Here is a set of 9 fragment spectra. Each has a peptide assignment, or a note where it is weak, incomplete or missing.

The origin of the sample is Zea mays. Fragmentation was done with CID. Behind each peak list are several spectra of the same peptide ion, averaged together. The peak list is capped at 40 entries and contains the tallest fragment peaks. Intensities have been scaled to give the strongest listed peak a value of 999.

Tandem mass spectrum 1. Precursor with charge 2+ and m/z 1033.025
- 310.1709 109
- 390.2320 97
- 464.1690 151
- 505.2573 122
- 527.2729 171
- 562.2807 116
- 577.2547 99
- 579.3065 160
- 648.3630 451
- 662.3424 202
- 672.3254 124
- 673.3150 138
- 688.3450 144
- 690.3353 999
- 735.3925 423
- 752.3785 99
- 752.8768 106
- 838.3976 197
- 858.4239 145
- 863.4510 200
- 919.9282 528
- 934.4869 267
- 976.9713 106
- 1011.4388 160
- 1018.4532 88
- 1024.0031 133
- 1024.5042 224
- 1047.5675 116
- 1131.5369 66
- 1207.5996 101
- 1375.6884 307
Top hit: LLYN(deam)GQPAC(cam)LAQSPQLYK [very strong, 99%]
Peak assignments:
- b6, 690.3353
- y16²⁺, 919.9282
- y5, 648.3630
- y6, 735.3925
- y12, 1375.6884
- y8, 934.4869
- precursor-NH3²⁺, 1024.5042
- a6, 662.3424
- y7, 863.4510
- y15²⁺, 838.3976
- internal YN(deam)GQ, 464.1690
- b8, 858.4239
- y12²⁺, 688.3450
- b6-NH3, 673.3150
- precursor-H2O²⁺, 1024.0031
- b6-H2O, 672.3254
- b4, 505.2573
- b5, 562.2807
- y9, 1047.5675
- y2, 310.1709
- y13²⁺+i, 752.8768
- y10, 1207.5996
- y13²⁺, 752.3785
- b3, 390.2320
- b9, 1018.4532
- b10, 1131.5369

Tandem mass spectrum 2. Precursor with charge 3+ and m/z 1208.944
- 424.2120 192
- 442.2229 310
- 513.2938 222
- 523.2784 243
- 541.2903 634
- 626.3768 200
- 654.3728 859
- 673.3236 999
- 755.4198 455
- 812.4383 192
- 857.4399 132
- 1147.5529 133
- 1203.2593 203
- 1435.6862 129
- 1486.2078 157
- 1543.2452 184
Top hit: LGVGDVITGGDLYATVFENTLMQHHVALPPGSMGK [weak, 60%]
Peak assignments:
- y7, 673.3236
- b7, 654.3728
- b6, 541.2903
- b8, 755.4198
- b5, 442.2229
- b6-H2O, 523.2784
- a6, 513.2938
- precursor-NH3³⁺, 1203.2593
- a7, 626.3768
- b9, 812.4383
- b5-H2O, 424.2120
- y28²⁺, 1486.2078
- y21²⁺, 1147.5529
- y9, 857.4399
- y27²⁺, 1435.6862

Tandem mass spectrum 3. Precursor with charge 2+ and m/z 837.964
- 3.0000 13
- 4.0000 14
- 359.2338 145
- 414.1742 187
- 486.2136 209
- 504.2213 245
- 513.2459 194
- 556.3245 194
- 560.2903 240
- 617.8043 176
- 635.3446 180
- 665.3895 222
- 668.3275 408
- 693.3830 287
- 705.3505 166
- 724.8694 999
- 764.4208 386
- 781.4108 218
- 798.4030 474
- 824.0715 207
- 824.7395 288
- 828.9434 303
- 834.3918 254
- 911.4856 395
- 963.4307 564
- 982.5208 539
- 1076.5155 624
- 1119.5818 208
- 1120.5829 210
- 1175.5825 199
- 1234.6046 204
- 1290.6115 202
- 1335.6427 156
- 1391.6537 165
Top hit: LILTDHALYFEALR [very strong, 99%]
Peak assignments:
- y12²⁺, 724.8694
- y8, 982.5208
- y6, 798.4030
- y11²⁺, 668.3275
- y7, 911.4856
- b7, 764.4208
- precursor-H2O²⁺, 828.9434
- b6, 693.3830
- y9²⁺, 560.2903
- a6, 665.3895
- y13²⁺, 781.4108
- y9+i, 1120.5829
- y9, 1119.5818
- y10, 1234.6046
- b5, 556.3245
- y5, 635.3446
- y10²⁺, 617.8043
- y11, 1335.6427
- y3, 359.2338

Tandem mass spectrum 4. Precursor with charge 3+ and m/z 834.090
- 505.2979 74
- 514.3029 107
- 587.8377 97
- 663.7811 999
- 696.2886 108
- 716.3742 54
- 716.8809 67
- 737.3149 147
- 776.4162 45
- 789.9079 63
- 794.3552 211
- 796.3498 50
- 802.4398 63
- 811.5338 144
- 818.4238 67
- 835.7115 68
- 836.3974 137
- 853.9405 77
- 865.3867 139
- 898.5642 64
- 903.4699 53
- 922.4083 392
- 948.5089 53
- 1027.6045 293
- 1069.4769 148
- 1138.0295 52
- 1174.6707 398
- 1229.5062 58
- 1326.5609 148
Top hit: LIFKPLVSEFPC(cam)FGAVC(cam)C(cam)SLR [very strong, 99%]
Peak assignments:
- y11²⁺, 663.7811
- b10, 1174.6707
- y8, 922.4083
- b9, 1027.6045
- y6, 794.3552
- y9, 1069.4769
- y11, 1326.5609
- y12²⁺, 737.3149
- b7, 811.5338
- y7, 865.3867
- b9²⁺, 514.3029
- b10²⁺, 587.8377
- b15²⁺, 853.9405
- b9-H2O²⁺, 505.2979
- b12²⁺+i, 716.8809
- b14²⁺, 818.4238
- b8, 898.5642
- b13²⁺, 789.9079
- y10, 1229.5062
- b12²⁺, 716.3742
- b16²⁺, 903.4699

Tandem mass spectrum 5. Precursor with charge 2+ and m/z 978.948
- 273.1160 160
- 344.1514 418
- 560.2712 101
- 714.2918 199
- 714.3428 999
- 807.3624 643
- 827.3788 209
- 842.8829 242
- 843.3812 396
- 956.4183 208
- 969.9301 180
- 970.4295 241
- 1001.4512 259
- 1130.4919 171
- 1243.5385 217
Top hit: NSAAPSDALEGTEPGPNSSR [strong, 90%]
Peak assignments:
- y7, 714.3428
- y16²⁺, 807.3624
- b4, 344.1514
- y8, 843.3812
- y10, 1001.4512
- y17²⁺, 842.8829
- precursor-NH3²⁺, 970.4295
- b9, 827.3788
- b10, 956.4183
- b8, 714.2918
- precursor-H2O²⁺, 969.9301
- y11, 1130.4919
- b3, 273.1160
- y5, 560.2712

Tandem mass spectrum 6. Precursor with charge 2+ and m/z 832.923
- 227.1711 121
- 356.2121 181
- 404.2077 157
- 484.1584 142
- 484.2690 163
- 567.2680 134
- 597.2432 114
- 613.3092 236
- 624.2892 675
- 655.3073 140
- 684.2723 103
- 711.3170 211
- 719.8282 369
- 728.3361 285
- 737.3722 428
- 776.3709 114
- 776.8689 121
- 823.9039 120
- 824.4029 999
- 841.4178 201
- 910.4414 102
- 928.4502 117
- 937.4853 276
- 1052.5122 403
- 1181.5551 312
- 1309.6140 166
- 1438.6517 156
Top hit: LIEQEDLSLGYDAAK [very strong, 99%]
Peak assignments:
- y8, 824.4029
- y6, 624.2892
- y7, 737.3722
- y10, 1052.5122
- y13²⁺, 719.8282
- y11, 1181.5551
- b6, 728.3361
- y9, 937.4853
- b5, 613.3092
- b7, 841.4178
- b3, 356.2121
- y12, 1309.6140
- b4, 484.2690
- y4, 404.2077
- y13, 1438.6517
- y12²⁺, 655.3073
- y5, 567.2680
- y14²⁺+i, 776.8689
- b2, 227.1711
- precursor-H2O²⁺, 823.9039
- b8, 928.4502
- y14²⁺, 776.3709
- b8-H2O, 910.4414

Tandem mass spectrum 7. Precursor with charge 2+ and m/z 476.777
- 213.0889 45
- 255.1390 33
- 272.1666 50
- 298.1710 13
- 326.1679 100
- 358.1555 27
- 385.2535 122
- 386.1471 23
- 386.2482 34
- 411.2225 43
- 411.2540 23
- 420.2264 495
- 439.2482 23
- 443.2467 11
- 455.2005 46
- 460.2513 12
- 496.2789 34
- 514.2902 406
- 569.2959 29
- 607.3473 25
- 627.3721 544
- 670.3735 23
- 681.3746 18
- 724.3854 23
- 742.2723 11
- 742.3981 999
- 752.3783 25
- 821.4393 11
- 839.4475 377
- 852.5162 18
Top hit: LPDIEIPR [very strong, 99%]
Peak assignments:
- y6, 742.3981
- y5, 627.3721
- y7²⁺, 420.2264
- y4, 514.2902
- y7, 839.4475
- y3, 385.2535
- b3, 326.1679
- y2, 272.1666
- internal PDIE, 455.2005
- y7-H2O²⁺, 411.2225
- y4-H2O, 496.2789
- y2-NH3, 255.1390
- internal DIE, 358.1555
- a4, 411.2540
- b4, 439.2482
- y6-H2O, 724.3854
- b6, 681.3746
- a3, 298.1710
- y7-H2O, 821.4393

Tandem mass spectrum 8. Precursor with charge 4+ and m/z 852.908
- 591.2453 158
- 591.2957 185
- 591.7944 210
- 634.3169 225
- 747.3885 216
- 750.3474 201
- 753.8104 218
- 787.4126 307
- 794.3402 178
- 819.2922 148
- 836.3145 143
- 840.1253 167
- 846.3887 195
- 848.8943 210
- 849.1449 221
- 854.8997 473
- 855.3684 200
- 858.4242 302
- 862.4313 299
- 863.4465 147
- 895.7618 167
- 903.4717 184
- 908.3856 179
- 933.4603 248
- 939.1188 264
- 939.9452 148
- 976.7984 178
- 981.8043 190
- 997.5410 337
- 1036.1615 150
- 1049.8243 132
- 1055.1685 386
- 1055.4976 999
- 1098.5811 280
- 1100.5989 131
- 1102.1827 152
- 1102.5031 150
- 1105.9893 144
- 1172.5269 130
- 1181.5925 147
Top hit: NMGYQNQPEHEQFAQLLQAPHEDAQMIIK [strong, 90%]
Peak assignments:
- y27³⁺+i, 1055.4976
- y27³⁺, 1055.1685
- y22³⁺, 858.4242
- y24³⁺, 939.1188
- y13²⁺, 747.3885
- y10²⁺+i, 591.7944
- y25³⁺, 981.8043
- y10²⁺, 591.2957
- y16²⁺, 903.4717
- b10-H2O²⁺, 591.2453
- y26³⁺, 1036.1615
- b7-NH3, 819.2922
- y10, 1181.5925
- b19-NH3²⁺, 1105.9893
- b7, 836.3145

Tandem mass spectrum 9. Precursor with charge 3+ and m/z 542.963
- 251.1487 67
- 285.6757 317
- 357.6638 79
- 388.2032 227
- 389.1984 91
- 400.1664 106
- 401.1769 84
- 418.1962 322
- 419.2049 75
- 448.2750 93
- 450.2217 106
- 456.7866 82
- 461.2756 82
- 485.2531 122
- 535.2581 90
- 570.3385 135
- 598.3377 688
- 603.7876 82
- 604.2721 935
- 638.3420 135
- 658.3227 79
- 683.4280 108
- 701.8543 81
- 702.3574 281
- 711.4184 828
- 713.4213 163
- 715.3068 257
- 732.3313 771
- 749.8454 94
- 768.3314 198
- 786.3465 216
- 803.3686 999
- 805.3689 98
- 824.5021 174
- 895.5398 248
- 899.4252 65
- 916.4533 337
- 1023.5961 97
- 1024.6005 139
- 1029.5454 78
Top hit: LHHPILLAQWQDGV [very strong, 99%]
Peak assignments:
- y7, 803.3686
- y5, 604.2721
- b6, 711.4184
- y6, 732.3313
- b5, 598.3377
- y8, 916.4533
- y4, 418.1962
- y6-NH3, 715.3068
- b8, 895.5398
- b3, 388.2032
- y7-NH3, 786.3465
- b7, 824.5021
- a5, 570.3385
- b4, 485.2531
- a6, 683.4280
- y4-H2O, 400.1664
- b9, 1023.5961
- b8²⁺, 448.2750
- y4-NH3, 401.1769
- internal HPIL, 461.2756
- y9, 1029.5454
- y4+i, 419.2049
- b2, 251.1487
- y8-NH3, 899.4252